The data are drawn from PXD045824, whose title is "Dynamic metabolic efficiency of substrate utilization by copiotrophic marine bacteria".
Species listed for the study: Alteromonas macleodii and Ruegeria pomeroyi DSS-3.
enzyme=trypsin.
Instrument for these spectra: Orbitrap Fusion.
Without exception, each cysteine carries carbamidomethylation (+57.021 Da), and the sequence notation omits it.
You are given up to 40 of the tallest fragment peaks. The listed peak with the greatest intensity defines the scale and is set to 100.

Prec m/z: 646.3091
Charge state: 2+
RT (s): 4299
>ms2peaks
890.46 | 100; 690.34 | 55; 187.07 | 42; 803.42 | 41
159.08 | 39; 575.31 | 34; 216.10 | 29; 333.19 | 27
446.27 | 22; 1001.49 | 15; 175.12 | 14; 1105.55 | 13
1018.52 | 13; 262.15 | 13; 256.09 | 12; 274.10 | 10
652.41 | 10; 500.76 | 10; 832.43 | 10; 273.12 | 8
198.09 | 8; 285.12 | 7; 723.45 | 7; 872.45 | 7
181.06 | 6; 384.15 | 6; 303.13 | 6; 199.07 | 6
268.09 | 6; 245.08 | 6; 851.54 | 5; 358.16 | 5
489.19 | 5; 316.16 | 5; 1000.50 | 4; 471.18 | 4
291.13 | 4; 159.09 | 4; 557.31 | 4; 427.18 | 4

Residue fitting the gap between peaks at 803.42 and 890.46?
The spacing comes out at 87.04. That corresponds to serine (S), residue mass 87.03.

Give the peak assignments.
a2 159.08; y1 175.12; b2 187.07; int SQ-H2O 198.09; int SQ 216.10; int DE 245.08; b3-H2O 256.09; y2 262.15; b3 274.10; int SQS-H2O 285.12; int SQS 303.13; y3-NH3 316.16; y3 333.19; int LDE 358.16; b4-H2O 384.15; y4 446.27; b5-H2O 471.18; b5 489.19; y9-H2O^2 500.76; y5-H2O 557.31; y5 575.31; y6 690.34; y7 803.42; y8-H2O 872.45; y8 890.46; y9-H2O 1000.50; y9-NH3 1001.49; y9 1018.52; y10 1105.55

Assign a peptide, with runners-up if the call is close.
DASQSLDEIASR [99%]